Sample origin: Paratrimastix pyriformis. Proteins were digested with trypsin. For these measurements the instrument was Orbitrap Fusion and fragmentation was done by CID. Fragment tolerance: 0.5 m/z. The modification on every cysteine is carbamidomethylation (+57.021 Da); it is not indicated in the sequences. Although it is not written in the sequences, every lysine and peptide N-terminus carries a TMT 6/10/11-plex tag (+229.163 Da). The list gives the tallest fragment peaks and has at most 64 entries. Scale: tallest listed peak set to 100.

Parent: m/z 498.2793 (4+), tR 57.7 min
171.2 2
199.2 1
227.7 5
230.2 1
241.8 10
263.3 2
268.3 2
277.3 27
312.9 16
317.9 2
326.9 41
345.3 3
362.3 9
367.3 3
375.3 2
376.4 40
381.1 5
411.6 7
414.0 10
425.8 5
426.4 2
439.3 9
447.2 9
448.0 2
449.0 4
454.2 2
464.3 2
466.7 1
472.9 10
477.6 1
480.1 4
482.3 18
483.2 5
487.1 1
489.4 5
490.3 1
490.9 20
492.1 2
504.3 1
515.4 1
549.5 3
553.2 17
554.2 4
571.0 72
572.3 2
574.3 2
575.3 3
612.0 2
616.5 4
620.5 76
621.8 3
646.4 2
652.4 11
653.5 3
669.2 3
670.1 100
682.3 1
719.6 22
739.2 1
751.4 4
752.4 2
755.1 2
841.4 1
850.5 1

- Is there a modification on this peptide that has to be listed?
  No, none.

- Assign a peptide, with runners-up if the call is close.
  DHAVVVCSYRPTK
ID confidence: 99%
Alternatives: nothing close

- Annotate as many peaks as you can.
  241.8 (b2++), 277.3 (b3++), 326.9 (b4++), 345.3 (b1), 376.4 (y1), 414.0 (y8+++), 425.8 (b6++), 447.2 (y9+++ or y5++), 482.3 (b2), 483.2 (b2 M+1), 490.9 (y6++), 553.2 (b3), 554.2 (b3 M+1), 571.0 (y7++), 574.3 (y3), 620.5 (y8++), 652.4 (b4), 653.5 (b4 M+1), 670.1 (y9++), 719.6 (y10++), 751.4 (b5), 752.4 (b5 M+1), 755.1 (y11++)

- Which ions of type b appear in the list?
  b1, b2, b3, b4, b5 and b6.